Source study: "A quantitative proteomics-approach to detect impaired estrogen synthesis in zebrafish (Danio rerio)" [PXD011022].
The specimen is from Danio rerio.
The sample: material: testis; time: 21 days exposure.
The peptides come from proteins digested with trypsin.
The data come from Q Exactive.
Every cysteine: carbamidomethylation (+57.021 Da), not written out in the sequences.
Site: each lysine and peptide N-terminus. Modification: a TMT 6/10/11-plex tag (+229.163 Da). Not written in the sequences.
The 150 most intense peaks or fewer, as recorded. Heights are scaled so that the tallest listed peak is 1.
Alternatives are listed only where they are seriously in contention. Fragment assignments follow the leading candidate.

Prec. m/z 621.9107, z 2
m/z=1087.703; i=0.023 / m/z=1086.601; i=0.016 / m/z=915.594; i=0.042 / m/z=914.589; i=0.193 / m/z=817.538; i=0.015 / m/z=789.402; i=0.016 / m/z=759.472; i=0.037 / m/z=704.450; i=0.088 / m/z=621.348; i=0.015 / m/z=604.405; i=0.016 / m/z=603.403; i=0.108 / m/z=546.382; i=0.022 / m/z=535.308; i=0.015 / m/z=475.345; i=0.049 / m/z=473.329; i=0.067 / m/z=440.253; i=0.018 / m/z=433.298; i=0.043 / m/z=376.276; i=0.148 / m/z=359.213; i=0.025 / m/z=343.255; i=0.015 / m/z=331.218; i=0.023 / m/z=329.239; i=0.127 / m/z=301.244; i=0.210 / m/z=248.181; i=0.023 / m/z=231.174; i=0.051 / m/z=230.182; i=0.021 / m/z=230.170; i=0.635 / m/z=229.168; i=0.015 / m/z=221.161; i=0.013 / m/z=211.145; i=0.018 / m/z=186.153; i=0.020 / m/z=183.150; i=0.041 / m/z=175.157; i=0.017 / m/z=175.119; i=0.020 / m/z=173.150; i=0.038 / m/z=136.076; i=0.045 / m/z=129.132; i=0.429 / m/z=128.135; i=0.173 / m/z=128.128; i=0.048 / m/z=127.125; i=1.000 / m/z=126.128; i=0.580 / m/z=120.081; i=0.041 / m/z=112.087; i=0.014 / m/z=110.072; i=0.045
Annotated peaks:
mz,ion
126.128,tag reporter
127.125,tag reporter
128.128,tag reporter
128.135,tag reporter
129.132,tag reporter
183.150,internal PL-CO
211.145,internal PL
230.170,whole tag
231.174,whole tag isotope
301.244,a1
329.239,b1
376.276,y1
440.253,internal PLTGA
475.345,y2
546.382,y3
603.403,y4
604.405,y4 isotope
704.450,y5
817.538,y6
914.589,y7
915.594,y7 isotope
Best hit: VPLTGAVK
How sure: 99%
Modifications: only the fixed ones
Elemental formula: C52[13C]8H105N11[15N]2O14
Error: -3.6 ppm
Share of listed intensity explained: 87%
Cleavages seen: 7 of 7
From protein: Calcium-transporting ATPase (atp2a1l, A0A2R8RK22)
Taxon: Danio rerio